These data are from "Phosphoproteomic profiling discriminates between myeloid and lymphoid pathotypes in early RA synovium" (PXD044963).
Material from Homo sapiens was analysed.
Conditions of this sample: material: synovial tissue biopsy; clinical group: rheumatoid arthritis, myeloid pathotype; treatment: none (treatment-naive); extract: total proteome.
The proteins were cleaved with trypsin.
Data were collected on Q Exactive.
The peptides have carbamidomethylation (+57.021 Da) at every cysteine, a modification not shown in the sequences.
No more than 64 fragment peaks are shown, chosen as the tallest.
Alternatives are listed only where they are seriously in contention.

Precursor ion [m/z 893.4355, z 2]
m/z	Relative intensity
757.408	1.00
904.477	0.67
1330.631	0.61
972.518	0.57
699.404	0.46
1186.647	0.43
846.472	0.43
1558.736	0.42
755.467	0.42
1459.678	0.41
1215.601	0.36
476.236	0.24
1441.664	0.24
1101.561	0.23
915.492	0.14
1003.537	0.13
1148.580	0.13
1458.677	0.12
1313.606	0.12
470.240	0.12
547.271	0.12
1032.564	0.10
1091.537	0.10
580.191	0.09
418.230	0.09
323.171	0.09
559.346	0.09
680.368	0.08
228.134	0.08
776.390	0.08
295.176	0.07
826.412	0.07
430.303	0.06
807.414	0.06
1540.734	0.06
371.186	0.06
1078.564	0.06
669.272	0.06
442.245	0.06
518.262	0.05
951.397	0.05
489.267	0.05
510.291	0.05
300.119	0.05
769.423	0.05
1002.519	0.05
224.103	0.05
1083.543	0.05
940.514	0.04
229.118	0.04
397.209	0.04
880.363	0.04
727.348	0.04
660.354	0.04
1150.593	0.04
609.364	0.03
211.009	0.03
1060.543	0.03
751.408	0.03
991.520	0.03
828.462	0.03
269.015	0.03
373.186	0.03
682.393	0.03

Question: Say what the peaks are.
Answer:
430.303,y4
559.346,y5
755.467,y7
915.492,y8
972.518,y9
1101.561,y10
1215.601,y11
1330.631,y12
1459.678,y13
1558.736,y14
228.134,b2
1083.543,y10-H2O
1313.606,y12-NH3
1441.664,y13-H2O
1540.734,y14-H2O
397.209,int(PVEA)
510.291,int(PVEAL)
609.364,int(PVEALV)

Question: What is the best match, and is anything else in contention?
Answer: VQVQ[+0.9840]DNEGCPVEALVK 90%; alternatively VQ[+0.9840]VQDNEGCPVEALVK 5%

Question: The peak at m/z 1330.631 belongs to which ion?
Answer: Ion: y12. m/z: 1330.631. Corresponds to the last 12 residues (DNEGCPVEALVK), charge 1+.